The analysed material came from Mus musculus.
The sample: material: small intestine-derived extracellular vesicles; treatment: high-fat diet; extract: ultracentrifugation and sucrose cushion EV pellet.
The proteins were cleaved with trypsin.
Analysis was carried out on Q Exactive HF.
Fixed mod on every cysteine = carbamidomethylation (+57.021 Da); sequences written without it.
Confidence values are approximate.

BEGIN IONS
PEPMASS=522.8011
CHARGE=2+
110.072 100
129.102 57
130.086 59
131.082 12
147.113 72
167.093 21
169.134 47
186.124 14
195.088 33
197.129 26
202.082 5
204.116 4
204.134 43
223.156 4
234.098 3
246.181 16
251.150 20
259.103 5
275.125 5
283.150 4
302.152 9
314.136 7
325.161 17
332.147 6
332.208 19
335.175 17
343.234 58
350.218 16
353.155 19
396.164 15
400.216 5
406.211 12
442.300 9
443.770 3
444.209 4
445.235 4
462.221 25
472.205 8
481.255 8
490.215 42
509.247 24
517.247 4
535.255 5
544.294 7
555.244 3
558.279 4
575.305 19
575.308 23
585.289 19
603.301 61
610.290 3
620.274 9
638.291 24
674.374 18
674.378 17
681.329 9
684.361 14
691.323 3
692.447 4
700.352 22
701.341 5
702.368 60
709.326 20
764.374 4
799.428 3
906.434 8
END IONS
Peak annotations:
mz,ion
147.113,y1 +K
246.181,y2 +V
343.234,y3 +P
442.300,y4 +V
692.447,y6 +HL
443.770,y8++ +GH
353.155,b4
490.215,b5 +H
603.301,b6 +L
302.152,b6++
702.368,b7 +V
799.428,b8 +P
400.216,b8++
129.102,y1-H2O
130.086,y1-NH3
472.205,b5-H2O
585.289,b6-H2O
684.361,b7-H2O
131.082,a2
325.161,a4
462.221,a5
575.305,a6
674.374,a7
167.093,GH-CO internal
169.134,VP-CO internal
195.088,GH internal
197.129,VP internal
223.156,HL-CO internal
251.150,HL internal
275.125,HH internal
332.147,GHH internal
350.218,HLV internal
110.072,immonium H
Best match: SAGHHLVPVK
Probability correct: 99%
Calculated mass: 1043.5876 Da; Cleavages seen: 7 of 9; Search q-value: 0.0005; From protein: Xaa-Pro aminopeptidase 1 (Xpnpep1, Q6P1B1); Neutral mass: 1043.588 Da; Residues whose order the peaks leave open: S1-A2, G3-H4